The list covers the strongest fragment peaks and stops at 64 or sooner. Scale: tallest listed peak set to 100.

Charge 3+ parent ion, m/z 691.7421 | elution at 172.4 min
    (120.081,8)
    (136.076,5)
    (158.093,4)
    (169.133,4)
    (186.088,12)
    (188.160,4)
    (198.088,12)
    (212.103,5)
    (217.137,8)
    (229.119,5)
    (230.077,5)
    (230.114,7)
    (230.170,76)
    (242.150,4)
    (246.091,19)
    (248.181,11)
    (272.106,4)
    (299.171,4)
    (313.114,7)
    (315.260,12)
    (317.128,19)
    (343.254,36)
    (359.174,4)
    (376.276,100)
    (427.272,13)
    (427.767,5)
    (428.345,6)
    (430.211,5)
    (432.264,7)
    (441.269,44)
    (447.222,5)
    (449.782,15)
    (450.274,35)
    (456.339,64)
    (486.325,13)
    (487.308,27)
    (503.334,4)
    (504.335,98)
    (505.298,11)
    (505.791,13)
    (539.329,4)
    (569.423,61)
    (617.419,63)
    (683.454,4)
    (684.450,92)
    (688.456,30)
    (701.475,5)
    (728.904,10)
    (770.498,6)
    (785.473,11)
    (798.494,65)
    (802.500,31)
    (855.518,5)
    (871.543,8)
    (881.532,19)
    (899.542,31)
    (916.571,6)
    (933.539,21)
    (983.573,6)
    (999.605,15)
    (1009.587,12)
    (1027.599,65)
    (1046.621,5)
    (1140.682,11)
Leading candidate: (+229.16)-LLLDNTQIMNALQK(+229.16)
How sure: confident
Modified residues: a TMT 6/10/11-plex tag on the N-terminus and a TMT 6/10/11-plex tag on K14
Precursor mass error: -1.2 ppm
Explained intensity: 81%
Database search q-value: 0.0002
Protein's organism: Homo sapiens
Neutral mass: 2072.204 Da
Residues whose order the peaks leave open: none
Labelled peaks:
    (120.081,8) n/a
    (136.076,5) n/a
    (158.093,4) int. NA-CO
    (169.133,4) n/a
    (186.088,12) int. NA
    (188.160,4) n/a
    (198.088,12) n/a
    (212.103,5) int. TQ-H2O
    (217.137,8) n/a
    (229.119,5) int. LD
    (230.077,5) int. DN
    (230.114,7) int. TQ
    (230.170,76) intact tag
    (242.150,4) int. QI
    (246.091,19) int. MN
    (248.181,11) n/a
    (272.106,4) n/a
    (299.171,4) int. NAL
    (313.114,7) n/a
    (315.260,12) a1
    (317.128,19) int. MNA
    (343.254,36) b1
    (359.174,4) int. IMN
    (376.276,100) y1
    (427.272,13) n/a
    (427.767,5) n/a
    (428.345,6) a2
    (430.211,5) int. IMNA
    (432.264,7) n/a
    (441.269,44) n/a
    (447.222,5) n/a
    (449.782,15) n/a
    (450.274,35) n/a
    (456.339,64) b2
    (486.325,13) y2-H2O
    (487.308,27) y2-NH3
    (503.334,4) n/a
    (504.335,98) y2
    (505.298,11) n/a
    (505.791,13) n/a
    (539.329,4) n/a
    (569.423,61) b3
    (617.419,63) y3
    (683.454,4) n/a
    (684.450,92) b4
    (688.456,30) y4
    (701.475,5) n/a
    (728.904,10) n/a
    (770.498,6) a5
    (785.473,11) y5-NH3
    (798.494,65) b5
    (802.500,31) y5
    (855.518,5) n/a
    (871.543,8) a6
    (881.532,19) b6-H2O
    (899.542,31) b6
    (916.571,6) n/a
    (933.539,21) y6
    (983.573,6) n/a
    (999.605,15) a7
    (1009.587,12) b7-H2O
    (1027.599,65) b7
    (1046.621,5) y7
    (1140.682,11) b8

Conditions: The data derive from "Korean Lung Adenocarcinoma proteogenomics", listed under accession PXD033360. Taxon: Homo sapiens. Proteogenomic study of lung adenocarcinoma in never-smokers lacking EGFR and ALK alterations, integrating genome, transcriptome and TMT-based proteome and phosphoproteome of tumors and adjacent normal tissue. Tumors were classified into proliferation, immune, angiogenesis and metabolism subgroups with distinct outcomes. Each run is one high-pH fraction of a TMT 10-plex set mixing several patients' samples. Sample details: material: lung tissue; clinical group: never-smoker lung adenocarcinoma without EGFR or ALK alteration; extract: tryptic peptides, high-pH reversed-phase fraction, global proteome; fraction: 1. Proteins were cut into peptides with trypsin. The measurements used Q Exactive as the mass spectrometer and HCD for fragmentation.